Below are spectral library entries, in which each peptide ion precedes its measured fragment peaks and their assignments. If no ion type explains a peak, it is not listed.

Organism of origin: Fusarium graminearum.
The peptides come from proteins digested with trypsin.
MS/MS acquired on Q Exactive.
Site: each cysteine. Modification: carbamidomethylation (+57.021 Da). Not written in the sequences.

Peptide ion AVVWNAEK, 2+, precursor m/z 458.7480
peak 72.082 / 0.899 "imm V"
peak 84.045 / 0.043 "imm E-H2O"
peak 84.082 / 0.110 "imm K-NH3"
peak 102.056 / 0.032 "imm E"
peak 129.103 / 0.143 "y1-H2O"
peak 130.087 / 0.063 "y1-NH3"
peak 143.118 / 1.000 "a2"
peak 147.113 / 0.112 "y1"
peak 159.092 / 0.061 "imm W"
peak 171.113 / 0.401 "b2"
peak 186.088 / 0.046 "NA internal"
peak 201.087 / 0.035 "AE internal"
peak 258.163 / 0.034 "VW-CO internal"
peak 276.156 / 0.038 "y2"
peak 286.156 / 0.092 "VW internal"
peak 301.129 / 0.057 "WN internal"
peak 315.131 / 0.036 "NAE internal"
peak 347.193 / 0.113 "y3"
peak 372.167 / 0.061 "WNA internal"
peak 400.201 / 0.070 "VWN internal"
peak 444.211 / 0.052 "y4-NH3"
peak 461.237 / 0.210 "y4"
peak 471.235 / 0.036 "VWNA internal"
peak 630.290 / 0.038 "y5-NH3"
peak 647.317 / 0.300 "y5"
peak 746.386 / 0.239 "y6"
Certainty: near certain, 99%

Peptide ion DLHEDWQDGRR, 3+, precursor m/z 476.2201
peak 101.072 / 0.049 "imm Q"
peak 110.072 / 1.000 "imm H"
peak 112.087 / 0.095 "imm R-NH3"
peak 159.092 / 0.232 "imm W"
peak 175.119 / 0.329 "y1"
peak 194.625 / 0.691 "y3^2"
peak 201.124 / 0.663 "a2"
peak 239.115 / 0.076 "HE-CO internal"
peak 251.151 / 0.065 "LH internal"
peak 267.109 / 0.160 "HE internal"
peak 348.166 / 0.088 "b3-H2O"
peak 364.125 / 0.067 "HED-H2O internal"
peak 366.179 / 0.134 "b3"
peak 371.218 / 0.078 "y3-NH3"
peak 382.136 / 0.131 "HED internal"
peak 388.243 / 0.111 "y3"
peak 400.184 / 0.832 "y9^3"
peak 409.208 / 0.561 "y6^2"
peak 437.878 / 0.061 "y10^3"
peak 466.721 / 0.231 "y7^2"
peak 485.260 / 0.051 "y4-H2O"
peak 486.244 / 0.110 "y4-NH3"
peak 522.236 / 0.146 "y8-H2O^2"
peak 531.243 / 0.600 "y8^2"
peak 590.767 / 0.065 "y9-H2O^2"
peak 591.260 / 0.123 "y9-NH3^2"
peak 599.772 / 0.390 "y9^2"
peak 610.248 / 0.077 "b5"
peak 614.305 / 0.094 "y5-NH3"
Certainty: near certain, 99%

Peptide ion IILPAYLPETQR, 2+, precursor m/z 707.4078
peak 136.076 / 0.063 "imm Y"
peak 141.103 / 0.131 "PA-CO internal"
peak 169.098 / 0.279 "PA internal"
peak 175.119 / 0.054 "y1"
peak 183.150 / 0.041 "LP-CO internal"
peak 199.181 / 0.614 "a2"
peak 211.145 / 0.045 "LP internal"
peak 227.176 / 0.714 "b2"
peak 235.109 / 0.015 "AY internal"
peak 282.182 / 0.046 "LPA internal"
peak 332.161 / 0.359 "PAY internal"
peak 340.261 / 0.048 "b3"
peak 387.200 / 0.011 "y3-NH3"
peak 404.225 / 0.061 "y3"
peak 445.246 / 0.142 "LPAY internal"
peak 533.269 / 0.014 "y4"
peak 537.784 / 0.166 "y9^2"
peak 594.325 / 0.032 "y10^2"
peak 613.297 / 0.062 "y5-NH3"
peak 630.322 / 0.775 "y5"
peak 726.383 / 0.011 "y6-NH3"
peak 743.406 / 0.223 "y6"
peak 906.470 / 0.311 "y7"
peak 977.509 / 0.224 "y8"
peak 1056.544 / 0.015 "y9-H2O"
peak 1057.538 / 0.024 "y9-NH3"
peak 1074.561 / 1.000 "y9"
peak 1187.647 / 0.112 "y10"
Certainty: near certain, 99%